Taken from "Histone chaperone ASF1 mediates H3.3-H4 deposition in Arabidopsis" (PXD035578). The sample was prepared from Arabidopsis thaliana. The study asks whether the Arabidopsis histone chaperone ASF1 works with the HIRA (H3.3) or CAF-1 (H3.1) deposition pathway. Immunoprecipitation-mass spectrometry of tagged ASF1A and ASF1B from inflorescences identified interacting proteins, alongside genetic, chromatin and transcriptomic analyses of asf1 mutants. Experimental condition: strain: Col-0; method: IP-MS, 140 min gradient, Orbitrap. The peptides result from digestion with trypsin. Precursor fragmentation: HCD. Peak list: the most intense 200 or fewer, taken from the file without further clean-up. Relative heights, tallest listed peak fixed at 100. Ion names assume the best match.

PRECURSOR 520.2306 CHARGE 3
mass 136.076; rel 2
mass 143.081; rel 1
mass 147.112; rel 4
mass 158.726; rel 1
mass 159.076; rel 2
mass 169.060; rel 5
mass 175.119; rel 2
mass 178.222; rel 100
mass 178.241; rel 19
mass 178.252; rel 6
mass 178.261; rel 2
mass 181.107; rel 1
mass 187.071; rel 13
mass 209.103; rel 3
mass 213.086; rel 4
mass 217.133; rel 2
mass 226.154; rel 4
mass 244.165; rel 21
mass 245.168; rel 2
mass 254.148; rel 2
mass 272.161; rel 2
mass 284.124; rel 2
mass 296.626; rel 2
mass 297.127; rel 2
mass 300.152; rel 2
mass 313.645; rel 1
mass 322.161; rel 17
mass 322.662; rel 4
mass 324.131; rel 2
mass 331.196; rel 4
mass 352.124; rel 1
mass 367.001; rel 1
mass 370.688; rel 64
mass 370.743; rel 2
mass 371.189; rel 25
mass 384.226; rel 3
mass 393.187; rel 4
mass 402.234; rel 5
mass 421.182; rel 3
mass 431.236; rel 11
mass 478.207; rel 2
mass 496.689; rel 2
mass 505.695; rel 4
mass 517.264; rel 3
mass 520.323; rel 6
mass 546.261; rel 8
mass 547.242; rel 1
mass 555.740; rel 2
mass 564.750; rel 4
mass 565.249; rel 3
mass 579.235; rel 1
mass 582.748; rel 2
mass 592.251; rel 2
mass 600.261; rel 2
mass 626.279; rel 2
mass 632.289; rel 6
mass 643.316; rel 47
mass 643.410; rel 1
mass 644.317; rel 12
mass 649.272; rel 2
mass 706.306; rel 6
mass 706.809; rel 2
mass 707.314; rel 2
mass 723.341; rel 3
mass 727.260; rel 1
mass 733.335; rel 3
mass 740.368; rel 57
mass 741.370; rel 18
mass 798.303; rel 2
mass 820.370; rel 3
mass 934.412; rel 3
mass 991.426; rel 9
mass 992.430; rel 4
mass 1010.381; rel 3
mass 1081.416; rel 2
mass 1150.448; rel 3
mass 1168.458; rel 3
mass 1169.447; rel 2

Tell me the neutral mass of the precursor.
The m/z less the proton mass (1.00728), all multiplied by 3, is 1557.670 Da.

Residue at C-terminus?
The residue is lysine (K).

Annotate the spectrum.
- 147.11: y1
- 244.17: y2
- 331.20: y3
- 402.23: y4
- 517.26: y5
- 632.29: y6
- 733.34: y7
- 820.37: y8
- 934.41: y9
- 991.43: y10
- 564.75: y11 2+
- 600.26: y12 2+
- 706.31: y14 2+
- 579.24: b11 2+
- 226.15: y2-H2O
- 384.23: y4-H2O
- 555.74: y11-H2O 2+
- 649.27: y13-NH3 2+
- 217.13: a2
- 245.17: y2 isotope
- 565.25: y11 2+ isotope
- 706.81: y14 2+ isotope
- 707.31: y14 2+ 2nd isotope
- 992.43: y10 isotope

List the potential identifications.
{"FPDAHGNSTDDASPK": 0.99}
Probable second peptide in the scan: EGIPPDQQR (2+, m/z 520.26): y1 175.12, b2 187.07, y3 431.24, y4 546.26, y5 643.32, y6 740.37